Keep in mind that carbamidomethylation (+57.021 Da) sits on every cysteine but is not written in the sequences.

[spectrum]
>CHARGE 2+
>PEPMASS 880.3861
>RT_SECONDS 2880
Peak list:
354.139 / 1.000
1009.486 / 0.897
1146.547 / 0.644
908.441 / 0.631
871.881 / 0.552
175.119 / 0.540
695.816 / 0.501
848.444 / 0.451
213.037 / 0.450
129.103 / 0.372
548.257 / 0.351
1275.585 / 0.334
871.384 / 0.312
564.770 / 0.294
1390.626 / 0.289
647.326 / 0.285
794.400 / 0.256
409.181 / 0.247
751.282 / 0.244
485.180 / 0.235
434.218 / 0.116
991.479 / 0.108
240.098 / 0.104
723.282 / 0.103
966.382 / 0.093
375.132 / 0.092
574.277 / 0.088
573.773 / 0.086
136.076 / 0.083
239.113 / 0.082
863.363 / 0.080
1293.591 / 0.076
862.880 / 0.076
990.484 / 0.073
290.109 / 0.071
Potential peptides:
- [Gln->pyro-Glu]-QQNMEHTNFVNCVR	99%
Calculated monoisotopic mass: 1758.7566 Da
Precursor mass error: +0.6 ppm
Bonds covered: 11 of 13
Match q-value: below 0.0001
Source protein: Actin-interacting protein 1 (DPMN_067176, A0A9D4BL51)
Species: Dreissena polymorpha
Neutral mass: 1758.758 Da
Fragment assignments:
175.119 y1
239.113 HT internal
240.098 b2
354.139 b3
375.132 NME internal
434.218 y3
485.180 b4
548.257 y4
564.770 y9-H2O(2+)
573.773 y9(2+)
574.277 y9(2+) isotope
647.326 y5
723.282 a6
751.282 b6
794.400 y6
871.384 precursor-H2O(2+)
871.881 precursor-NH3(2+)
908.441 y7
966.382 b8
991.479 y8-H2O
1009.486 y8
1146.547 y9
1275.585 y10

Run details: The sample was obtained from Dreissena polymorpha. Cleavage enzyme: trypsin. Recorded on Q Exactive.